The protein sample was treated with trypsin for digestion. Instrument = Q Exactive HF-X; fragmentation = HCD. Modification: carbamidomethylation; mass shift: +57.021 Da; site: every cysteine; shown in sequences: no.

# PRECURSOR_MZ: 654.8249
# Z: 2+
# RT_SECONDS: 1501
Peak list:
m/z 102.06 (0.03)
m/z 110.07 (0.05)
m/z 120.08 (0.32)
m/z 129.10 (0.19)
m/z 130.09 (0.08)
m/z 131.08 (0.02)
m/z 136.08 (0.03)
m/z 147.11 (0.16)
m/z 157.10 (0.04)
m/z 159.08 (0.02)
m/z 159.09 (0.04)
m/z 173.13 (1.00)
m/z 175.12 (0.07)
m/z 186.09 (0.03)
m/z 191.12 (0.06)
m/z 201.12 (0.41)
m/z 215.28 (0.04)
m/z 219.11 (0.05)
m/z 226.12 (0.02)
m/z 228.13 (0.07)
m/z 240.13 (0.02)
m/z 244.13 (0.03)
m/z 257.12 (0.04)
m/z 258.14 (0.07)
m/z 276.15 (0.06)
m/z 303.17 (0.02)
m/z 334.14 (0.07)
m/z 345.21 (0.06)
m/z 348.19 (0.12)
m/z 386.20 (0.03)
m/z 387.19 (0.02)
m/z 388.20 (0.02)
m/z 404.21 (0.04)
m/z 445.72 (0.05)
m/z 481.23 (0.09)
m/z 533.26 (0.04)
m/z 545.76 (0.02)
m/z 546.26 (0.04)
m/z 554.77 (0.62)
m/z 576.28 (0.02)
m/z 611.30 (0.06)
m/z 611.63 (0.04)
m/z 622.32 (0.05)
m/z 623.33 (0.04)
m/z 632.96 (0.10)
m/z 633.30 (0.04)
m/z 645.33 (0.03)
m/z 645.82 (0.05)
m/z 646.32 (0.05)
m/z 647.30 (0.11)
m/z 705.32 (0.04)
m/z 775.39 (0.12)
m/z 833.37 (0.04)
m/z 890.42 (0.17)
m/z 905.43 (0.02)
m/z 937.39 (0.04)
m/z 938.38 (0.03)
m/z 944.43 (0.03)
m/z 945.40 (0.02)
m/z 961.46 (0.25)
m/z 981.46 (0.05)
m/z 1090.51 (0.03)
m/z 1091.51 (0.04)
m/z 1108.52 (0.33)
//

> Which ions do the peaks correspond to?
102.06 imm E, 120.08 imm F, 129.10 y1-H2O, 130.09 y1-NH3, 147.11 y1, 173.13 a2, 191.12 int(FA-CO), 201.12 b2, 219.11 int(FA), 244.13 int(DK), 258.14 y2-H2O, 276.15 y2, 334.14 int(FAD), 348.19 b3, 386.20 y3-H2O, 387.19 y3-NH3, 388.20 y6^2, 404.21 y3, 445.72 y7^2, 481.23 y8^2, 533.26 y4, 545.76 y9-H2O^2, 546.26 y9-NH3^2, 554.77 y9^2, 611.30 y10^2, 645.33 b6-NH3, 645.82 p-H2O^2, 646.32 p-NH3^2, 647.30 y5, 775.39 y6, 890.42 y7, 905.43 b8, 944.43 y8-NH3, 961.46 y8, 1090.51 y9-H2O, 1091.51 y9-NH3, 1108.52 y9

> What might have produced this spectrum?
  SIFADKNEQEK (very strong)

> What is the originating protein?
Flavine reductase (Esi_0035_0117, D7FYW5), residues 186 to 196.